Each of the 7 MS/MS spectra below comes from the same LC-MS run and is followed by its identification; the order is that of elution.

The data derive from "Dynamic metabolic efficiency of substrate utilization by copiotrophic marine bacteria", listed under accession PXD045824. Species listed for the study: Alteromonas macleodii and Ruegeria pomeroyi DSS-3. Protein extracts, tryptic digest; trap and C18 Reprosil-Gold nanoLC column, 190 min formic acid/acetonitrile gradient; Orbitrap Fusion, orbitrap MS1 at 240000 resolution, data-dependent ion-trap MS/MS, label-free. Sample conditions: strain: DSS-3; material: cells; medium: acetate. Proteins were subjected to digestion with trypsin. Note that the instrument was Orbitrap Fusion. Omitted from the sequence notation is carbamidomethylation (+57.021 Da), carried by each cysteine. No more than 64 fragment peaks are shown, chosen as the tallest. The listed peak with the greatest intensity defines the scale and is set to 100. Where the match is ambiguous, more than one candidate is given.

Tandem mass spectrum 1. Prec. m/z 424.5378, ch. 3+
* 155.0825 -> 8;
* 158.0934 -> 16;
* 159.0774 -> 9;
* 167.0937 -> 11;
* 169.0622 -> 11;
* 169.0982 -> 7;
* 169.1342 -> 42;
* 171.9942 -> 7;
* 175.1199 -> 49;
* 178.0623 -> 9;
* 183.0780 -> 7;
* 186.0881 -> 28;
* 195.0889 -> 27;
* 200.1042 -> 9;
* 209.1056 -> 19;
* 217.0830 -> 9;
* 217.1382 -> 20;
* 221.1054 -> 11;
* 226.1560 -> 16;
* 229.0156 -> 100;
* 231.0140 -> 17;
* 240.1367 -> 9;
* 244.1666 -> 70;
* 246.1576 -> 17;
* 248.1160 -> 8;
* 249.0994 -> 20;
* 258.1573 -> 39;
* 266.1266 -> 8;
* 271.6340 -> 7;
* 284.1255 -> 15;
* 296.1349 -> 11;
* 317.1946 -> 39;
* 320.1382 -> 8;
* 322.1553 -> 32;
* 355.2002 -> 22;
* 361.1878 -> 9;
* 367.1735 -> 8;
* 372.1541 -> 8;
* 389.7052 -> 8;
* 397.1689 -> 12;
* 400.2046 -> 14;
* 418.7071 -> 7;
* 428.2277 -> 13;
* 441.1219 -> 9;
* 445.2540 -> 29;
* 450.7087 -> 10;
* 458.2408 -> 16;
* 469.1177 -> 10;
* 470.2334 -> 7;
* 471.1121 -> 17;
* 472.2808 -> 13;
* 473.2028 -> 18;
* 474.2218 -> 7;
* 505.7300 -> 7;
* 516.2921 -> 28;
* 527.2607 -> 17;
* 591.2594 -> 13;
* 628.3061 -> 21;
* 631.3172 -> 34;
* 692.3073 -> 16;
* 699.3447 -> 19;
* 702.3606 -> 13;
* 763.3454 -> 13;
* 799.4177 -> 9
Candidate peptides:
1. ANADTPADAQAAR | confident, 99%
Cleavages seen: 10 of 12
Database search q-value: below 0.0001
Protein: Pyruvate, phosphate dikinase (ppdK, Q5LTQ4)
Precursor neutral mass: 1270.592 Da
Order not fixed by the main ion series: A1-N2, A3-D4
Peak assignments:
158.0934: a2
169.0622: b2-NH3
175.1199: y1
186.0881: b2
246.1576: y2
284.1255: int(PAD)
317.1946: y3
372.1541: b4
400.2046: y8(2+)
428.2277: y4-NH3
445.2540: y4
473.2028: b5
516.2921: y5
631.3172: y6
702.3606: y7
799.4177: y8

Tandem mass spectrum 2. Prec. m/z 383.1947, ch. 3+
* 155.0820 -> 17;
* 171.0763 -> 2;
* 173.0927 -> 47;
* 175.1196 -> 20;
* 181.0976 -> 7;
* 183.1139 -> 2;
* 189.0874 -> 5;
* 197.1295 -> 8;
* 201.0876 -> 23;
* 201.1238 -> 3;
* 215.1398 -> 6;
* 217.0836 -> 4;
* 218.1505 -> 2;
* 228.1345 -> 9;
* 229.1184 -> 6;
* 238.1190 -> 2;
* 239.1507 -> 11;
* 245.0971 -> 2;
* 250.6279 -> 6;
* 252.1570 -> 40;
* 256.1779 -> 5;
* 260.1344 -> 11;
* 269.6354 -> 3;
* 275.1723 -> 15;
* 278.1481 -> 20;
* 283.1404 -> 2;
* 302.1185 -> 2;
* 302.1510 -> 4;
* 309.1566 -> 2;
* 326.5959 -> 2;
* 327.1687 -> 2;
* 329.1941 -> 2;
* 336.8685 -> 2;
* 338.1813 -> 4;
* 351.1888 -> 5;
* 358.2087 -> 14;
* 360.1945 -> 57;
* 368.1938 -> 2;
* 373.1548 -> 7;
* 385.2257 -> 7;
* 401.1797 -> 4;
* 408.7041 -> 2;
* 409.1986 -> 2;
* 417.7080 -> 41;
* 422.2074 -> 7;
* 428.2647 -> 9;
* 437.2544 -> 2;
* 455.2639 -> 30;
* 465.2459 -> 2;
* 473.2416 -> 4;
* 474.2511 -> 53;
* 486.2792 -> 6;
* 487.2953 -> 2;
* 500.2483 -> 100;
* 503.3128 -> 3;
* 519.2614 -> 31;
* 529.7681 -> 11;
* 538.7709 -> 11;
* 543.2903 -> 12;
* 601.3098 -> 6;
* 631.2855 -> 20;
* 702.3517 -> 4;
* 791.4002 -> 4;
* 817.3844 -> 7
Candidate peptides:
1. AEIDTDTARR | confident, 99%
Cleavages seen: 6 of 9
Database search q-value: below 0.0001
Protein: UPF0262 protein SPOA0072 (SPOA0072, Q5LLF5)
Precursor neutral mass: 1146.562 Da
Order not fixed by the main ion series: T5-D6, T7-R9
Peak assignments:
173.0927: a2
175.1196: y1
189.0874: int(DT-CO)
201.0876: b2
201.1238: int(ID-CO)
217.0836: int(DT)
229.1184: int(ID)
252.1570: y4(2+)
329.1941: int(TAR)
351.1888: y6-H2O(2+)
360.1945: y6(2+)
408.7041: y7-H2O(2+)
409.1986: y7-NH3(2+)
417.7080: y7(2+)
465.2459: y8-H2O(2+)
474.2511: y8(2+)
486.2792: y4-NH3
529.7681: y9-H2O(2+)
538.7709: y9(2+)
601.3098: y5-NH3
702.3517: y6-NH3
817.3844: y7-NH3
Probably mixed in: VREDMPM(ox)GAK, charge 3, m/z 383.85; its peaks: y2 218.1505, b2 256.1779, y3 275.1723, y4 422.2074, b4 500.2483, y5 519.2614, b5 631.2855

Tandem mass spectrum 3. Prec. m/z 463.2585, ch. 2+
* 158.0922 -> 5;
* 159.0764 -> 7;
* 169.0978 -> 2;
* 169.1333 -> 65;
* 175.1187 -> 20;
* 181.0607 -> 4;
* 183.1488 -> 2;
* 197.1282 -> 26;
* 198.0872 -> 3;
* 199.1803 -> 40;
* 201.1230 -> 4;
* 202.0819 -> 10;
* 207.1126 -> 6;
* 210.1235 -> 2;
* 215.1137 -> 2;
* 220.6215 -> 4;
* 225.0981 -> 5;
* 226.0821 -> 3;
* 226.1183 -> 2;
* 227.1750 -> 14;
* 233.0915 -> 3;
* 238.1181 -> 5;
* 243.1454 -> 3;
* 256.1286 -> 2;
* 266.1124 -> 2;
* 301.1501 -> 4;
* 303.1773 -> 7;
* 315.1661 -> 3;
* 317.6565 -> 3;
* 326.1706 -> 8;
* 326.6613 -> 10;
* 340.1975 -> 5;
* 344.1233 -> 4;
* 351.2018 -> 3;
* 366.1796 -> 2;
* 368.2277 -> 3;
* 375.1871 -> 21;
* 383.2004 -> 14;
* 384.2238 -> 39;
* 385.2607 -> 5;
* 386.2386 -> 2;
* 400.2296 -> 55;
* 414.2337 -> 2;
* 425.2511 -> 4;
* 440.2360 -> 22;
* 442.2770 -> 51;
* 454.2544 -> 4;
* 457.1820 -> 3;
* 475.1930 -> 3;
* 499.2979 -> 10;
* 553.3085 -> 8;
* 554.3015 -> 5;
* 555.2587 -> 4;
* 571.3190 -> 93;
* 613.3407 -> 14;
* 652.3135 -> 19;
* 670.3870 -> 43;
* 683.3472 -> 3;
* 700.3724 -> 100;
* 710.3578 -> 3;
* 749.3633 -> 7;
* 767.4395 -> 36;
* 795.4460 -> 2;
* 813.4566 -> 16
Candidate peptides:
1. GTPVEGPIR | confident, 99%
Cleavages seen: 5 of 8
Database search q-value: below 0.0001
Protein: Amidase family protein (SPO2938, Q5LPB0)
Precursor neutral mass: 924.502 Da
Order not fixed by the main ion series: G1-T2, G6-I8
Peak assignments:
158.0922: y1-NH3
159.0764: b2
175.1187: y1
238.1181: b3-H2O
256.1286: b3
326.1706: int(PVE)
368.2277: y3-NH3
384.2238: y7(2+)
425.2511: y4-NH3
442.2770: y4
454.2544: prec-H2O(2+)
553.3085: y5-H2O
571.3190: y5
670.3870: y6
767.4395: y7
Probably mixed in: ILSNVPAGR, charge 2, m/z 463.77; its peaks: b2 227.1750, y3 303.1773, y4 400.2296, y5 499.2979, y6 613.3407, y7 700.3724, y8 813.4566

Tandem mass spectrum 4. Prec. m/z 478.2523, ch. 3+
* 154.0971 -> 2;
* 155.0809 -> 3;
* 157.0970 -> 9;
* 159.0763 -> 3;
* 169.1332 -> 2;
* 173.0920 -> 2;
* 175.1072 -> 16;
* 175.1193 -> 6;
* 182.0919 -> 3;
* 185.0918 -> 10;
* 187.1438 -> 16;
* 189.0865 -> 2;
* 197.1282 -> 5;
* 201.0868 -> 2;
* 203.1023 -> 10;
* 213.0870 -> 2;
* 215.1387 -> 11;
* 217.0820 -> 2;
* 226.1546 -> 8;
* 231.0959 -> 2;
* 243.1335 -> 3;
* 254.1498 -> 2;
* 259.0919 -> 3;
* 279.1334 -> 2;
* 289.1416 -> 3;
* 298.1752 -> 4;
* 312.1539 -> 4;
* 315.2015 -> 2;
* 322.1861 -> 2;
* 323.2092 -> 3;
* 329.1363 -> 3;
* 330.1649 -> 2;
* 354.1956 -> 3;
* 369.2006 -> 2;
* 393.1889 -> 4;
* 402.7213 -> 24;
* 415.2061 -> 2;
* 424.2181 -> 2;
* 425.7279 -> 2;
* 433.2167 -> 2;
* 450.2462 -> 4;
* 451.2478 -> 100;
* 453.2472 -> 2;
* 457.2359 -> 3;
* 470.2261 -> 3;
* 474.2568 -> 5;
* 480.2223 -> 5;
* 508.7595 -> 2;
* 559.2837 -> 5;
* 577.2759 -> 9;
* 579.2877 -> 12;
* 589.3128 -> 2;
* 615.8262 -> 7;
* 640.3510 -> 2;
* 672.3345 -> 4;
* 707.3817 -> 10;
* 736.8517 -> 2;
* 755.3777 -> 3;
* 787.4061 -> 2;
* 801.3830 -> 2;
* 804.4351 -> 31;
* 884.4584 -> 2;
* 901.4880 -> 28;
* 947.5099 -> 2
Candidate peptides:
1. TTLTDPPKEQFR | confident, 99%
Cleavages seen: 10 of 11
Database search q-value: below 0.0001
Protein: Glutamate/glutamine/aspartate/asparagine ABC transporter, permease protein (SPO0520, Q5LW23)
Precursor neutral mass: 1431.735 Da
Order not fixed by the main ion series: none
Peak assignments:
175.1072: a2
175.1193: y1
185.0918: b2-H2O
187.1438: int(TL-CO)
189.0865: int(TD-CO)
197.1282: int(TL-H2O)
203.1023: b2
213.0870: int(DP)
215.1387: int(TL)
217.0820: int(TD)
226.1546: int(PK)
298.1752: b3-H2O
312.1539: int(LTD-H2O)
322.1861: y2
323.2092: int(PPK)
330.1649: int(LTD)
354.1956: y5(2+)
402.7213: y6(2+)
433.2167: y3-NH3
450.2462: y3
451.2478: y7(2+)
508.7595: y8(2+)
559.2837: y9(2+)
579.2877: y4
615.8262: y10(2+)
707.3817: y5
787.4061: y6-NH3
804.4351: y6
884.4584: y7-NH3
901.4880: y7

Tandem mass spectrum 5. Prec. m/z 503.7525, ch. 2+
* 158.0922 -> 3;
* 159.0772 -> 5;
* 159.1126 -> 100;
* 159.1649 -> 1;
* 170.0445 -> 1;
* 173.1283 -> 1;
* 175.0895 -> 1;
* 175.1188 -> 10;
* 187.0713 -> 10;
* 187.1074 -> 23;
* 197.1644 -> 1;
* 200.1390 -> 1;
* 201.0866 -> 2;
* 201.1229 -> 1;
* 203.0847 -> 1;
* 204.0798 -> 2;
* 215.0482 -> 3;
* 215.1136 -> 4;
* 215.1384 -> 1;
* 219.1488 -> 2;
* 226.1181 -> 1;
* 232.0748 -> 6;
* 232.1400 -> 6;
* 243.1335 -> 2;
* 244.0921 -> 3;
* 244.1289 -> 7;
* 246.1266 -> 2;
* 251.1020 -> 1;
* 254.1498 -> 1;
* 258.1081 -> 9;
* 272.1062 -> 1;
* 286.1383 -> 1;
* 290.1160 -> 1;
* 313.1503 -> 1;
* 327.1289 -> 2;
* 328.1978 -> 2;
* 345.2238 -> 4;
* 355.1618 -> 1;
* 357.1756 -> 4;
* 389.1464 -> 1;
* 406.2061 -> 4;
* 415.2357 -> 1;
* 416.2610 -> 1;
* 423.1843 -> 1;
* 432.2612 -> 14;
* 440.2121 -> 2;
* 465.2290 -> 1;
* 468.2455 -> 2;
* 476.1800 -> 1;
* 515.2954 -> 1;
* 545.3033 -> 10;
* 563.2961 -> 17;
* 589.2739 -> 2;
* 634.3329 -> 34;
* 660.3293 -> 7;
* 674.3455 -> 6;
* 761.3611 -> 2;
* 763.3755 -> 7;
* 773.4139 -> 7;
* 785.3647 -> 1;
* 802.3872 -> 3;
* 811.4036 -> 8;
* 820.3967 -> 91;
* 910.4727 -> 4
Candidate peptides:
1. SVGEAMSIGR | confident, 99%
Cleavages seen: 7 of 9
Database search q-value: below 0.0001
Protein: Carbamoyl phosphate synthase large chain (carB, Q5LUX9)
Precursor neutral mass: 1005.490 Da
Order not fixed by the main ion series: S1-V2, M6-S7
Peak assignments:
158.0922: y1-NH3
159.0772: int(GE-CO)
159.1126: a2
173.1283: int(SI-CO)
175.0895: int(AM-CO)
175.1188: y1
187.0713: int(GE)
187.1074: b2
201.0866: int(EA)
201.1229: int(SI)
203.0847: int(AM)
215.1136: y2-NH3
226.1181: b3-H2O
232.1400: y2
244.1289: b3
258.1081: int(GEA)
272.1062: int(AMS-H2O)
286.1383: int(VGE)
290.1160: int(AMS)
328.1978: y3-NH3
345.2238: y3
355.1618: b4-H2O
357.1756: int(VGEA)
389.1464: int(GEAM)
563.2961: y5
634.3329: y6
763.3755: y7
802.3872: y8-H2O
820.3967: y8
Probably mixed in: KLENIVHEEQIR, charge 3, m/z 503.28; its peaks: y3 416.2610, y4 545.3033, y5 674.3455, y6 811.4036, y7 910.4727

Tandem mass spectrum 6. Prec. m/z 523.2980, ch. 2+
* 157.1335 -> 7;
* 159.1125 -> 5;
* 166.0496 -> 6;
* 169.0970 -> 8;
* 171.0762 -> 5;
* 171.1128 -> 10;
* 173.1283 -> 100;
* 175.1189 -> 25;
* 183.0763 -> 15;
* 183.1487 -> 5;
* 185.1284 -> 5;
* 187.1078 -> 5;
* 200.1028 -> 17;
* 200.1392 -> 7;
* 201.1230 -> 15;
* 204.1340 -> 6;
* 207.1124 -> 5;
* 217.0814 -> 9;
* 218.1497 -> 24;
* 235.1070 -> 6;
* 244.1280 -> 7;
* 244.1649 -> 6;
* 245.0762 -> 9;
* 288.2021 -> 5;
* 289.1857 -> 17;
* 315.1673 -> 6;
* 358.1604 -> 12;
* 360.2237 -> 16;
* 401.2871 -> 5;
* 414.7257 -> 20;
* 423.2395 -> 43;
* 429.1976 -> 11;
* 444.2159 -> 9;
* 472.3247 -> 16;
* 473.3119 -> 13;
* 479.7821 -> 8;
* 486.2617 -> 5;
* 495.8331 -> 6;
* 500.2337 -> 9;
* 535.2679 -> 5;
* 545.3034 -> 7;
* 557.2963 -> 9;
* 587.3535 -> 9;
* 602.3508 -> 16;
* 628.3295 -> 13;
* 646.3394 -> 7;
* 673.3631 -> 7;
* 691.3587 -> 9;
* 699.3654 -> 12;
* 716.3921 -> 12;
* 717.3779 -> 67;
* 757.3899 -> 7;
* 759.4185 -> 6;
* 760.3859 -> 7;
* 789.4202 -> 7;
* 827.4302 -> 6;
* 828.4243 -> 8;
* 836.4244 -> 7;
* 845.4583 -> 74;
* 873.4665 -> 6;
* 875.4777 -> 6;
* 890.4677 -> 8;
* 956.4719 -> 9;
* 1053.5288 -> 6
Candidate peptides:
1. SLKDELAAAK | confident, 99%
Cleavages seen: 8 of 9
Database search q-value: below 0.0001
Protein: Oxidoreductase, short chain dehydrogenase/reductase family (SPO0527, Q5LW16)
Precursor neutral mass: 1044.581 Da
Order not fixed by the main ion series: A9-K10
Peak assignments:
157.1335: int(LA-CO)
173.1283: a2
185.1284: int(LA)
200.1392: y2-H2O
201.1230: b2
217.0814: int(DE-CO)
218.1497: y2
244.1280: int(KD)
245.0762: int(DE)
289.1857: y3
358.1604: int(DEL)
360.2237: y4
414.7257: b8(2+)
423.2395: y8(2+)
429.1976: int(DELA)
473.3119: y5
479.7821: y9(2+)
602.3508: y6
699.3654: y7-H2O
717.3779: y7

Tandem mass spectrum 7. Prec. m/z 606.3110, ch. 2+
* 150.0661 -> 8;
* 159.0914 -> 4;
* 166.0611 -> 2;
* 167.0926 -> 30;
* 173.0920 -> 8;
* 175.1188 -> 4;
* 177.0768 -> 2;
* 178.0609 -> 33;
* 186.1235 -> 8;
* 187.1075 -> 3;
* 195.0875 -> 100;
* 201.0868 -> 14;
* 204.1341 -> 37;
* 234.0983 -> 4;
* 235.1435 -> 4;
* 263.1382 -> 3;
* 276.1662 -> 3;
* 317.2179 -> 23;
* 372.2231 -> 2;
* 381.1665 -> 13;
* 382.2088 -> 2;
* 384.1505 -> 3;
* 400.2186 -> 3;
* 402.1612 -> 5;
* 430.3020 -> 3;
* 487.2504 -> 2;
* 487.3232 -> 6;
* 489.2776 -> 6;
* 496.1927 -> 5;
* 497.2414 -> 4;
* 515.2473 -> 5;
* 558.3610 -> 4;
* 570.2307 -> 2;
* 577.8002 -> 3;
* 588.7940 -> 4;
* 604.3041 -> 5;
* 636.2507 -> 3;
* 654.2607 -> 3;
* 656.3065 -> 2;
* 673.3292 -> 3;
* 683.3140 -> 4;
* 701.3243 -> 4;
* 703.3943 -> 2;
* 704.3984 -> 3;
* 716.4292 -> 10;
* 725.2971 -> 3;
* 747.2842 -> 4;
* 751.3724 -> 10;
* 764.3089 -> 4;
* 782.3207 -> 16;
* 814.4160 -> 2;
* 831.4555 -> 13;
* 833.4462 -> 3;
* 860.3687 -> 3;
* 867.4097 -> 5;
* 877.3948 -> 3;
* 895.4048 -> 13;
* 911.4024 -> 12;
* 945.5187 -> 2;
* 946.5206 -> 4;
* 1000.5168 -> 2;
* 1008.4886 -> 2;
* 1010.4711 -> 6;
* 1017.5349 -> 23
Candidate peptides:
1. GHWDGTAGIIGK | confident, 99%
Cleavages seen: 9 of 11
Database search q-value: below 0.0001
Protein: NADH-quinone oxidoreductase subunit F (nuoF, Q5LPS2)
Precursor neutral mass: 1210.607 Da
Order not fixed by the main ion series: G5-T6, G11-K12
Peak assignments:
159.0914: Imm-W
167.0926: a2
173.0920: int(TA)
177.0768: b2-H2O
186.1235: y2-H2O
187.1075: y2-NH3
195.0875: b2
204.1341: y2
317.2179: y3
381.1665: b3
430.3020: y4
487.3232: y5
496.1927: b4
558.3610: y6
577.8002: y11(2+)
636.2507: b6-H2O
654.2607: b6
716.4292: y8
725.2971: b7
764.3089: b8-H2O
782.3207: b8
831.4555: y9
867.4097: a9
877.3948: b9-H2O
895.4048: b9
1000.5168: y10-NH3
1008.4886: b10
1017.5349: y10